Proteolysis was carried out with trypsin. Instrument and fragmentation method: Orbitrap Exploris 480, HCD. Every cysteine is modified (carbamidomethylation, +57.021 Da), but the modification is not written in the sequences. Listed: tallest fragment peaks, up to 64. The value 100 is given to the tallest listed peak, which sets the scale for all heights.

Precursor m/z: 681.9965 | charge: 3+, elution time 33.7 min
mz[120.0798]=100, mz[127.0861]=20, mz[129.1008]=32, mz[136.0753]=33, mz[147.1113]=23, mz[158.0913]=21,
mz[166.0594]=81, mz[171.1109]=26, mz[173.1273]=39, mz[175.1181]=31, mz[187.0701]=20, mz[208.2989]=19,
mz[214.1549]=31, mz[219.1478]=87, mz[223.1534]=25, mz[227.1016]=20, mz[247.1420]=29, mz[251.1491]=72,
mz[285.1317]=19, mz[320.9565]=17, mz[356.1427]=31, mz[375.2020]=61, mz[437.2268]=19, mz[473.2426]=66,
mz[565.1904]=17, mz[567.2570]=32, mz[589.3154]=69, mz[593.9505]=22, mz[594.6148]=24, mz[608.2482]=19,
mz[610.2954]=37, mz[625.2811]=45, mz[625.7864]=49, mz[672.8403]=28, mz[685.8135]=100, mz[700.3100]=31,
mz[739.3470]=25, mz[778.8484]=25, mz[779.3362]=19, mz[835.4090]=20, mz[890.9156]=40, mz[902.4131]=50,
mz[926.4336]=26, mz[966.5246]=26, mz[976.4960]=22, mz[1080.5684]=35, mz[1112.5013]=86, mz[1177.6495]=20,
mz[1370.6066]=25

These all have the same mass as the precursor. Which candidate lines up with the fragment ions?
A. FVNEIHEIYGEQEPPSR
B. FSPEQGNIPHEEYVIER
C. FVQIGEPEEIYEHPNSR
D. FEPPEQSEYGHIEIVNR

Select C (FVQIGEPEEIYEHPNSR). The counts of b and y ions that match are 2 for A, 1 for B, 11 for C and 1 for D.

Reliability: confident
What each peak is: 175.1181 -> y1 | 473.2426 -> y4 | 610.2954 -> y5 | 739.3470 -> y6 | 902.4131 -> y7 | 1370.6066 -> y11 | 685.8135 -> y11(2+) | 778.8484 -> y13(2+) | 835.4090 -> y14(2+) | 247.1420 -> b2 | 375.2020 -> b3 | 158.0913 -> y1-NH3 | 890.9156 -> y15-NH3(2+) | 926.4336 -> b16-H2O(2+) | 219.1478 -> a2 | 171.1109 -> internal-IG | 187.0701 -> internal-GE | 227.1016 -> internal-EP | 356.1427 -> internal-EPE | 120.0798 -> Imm-F | 136.0753 -> Imm-Y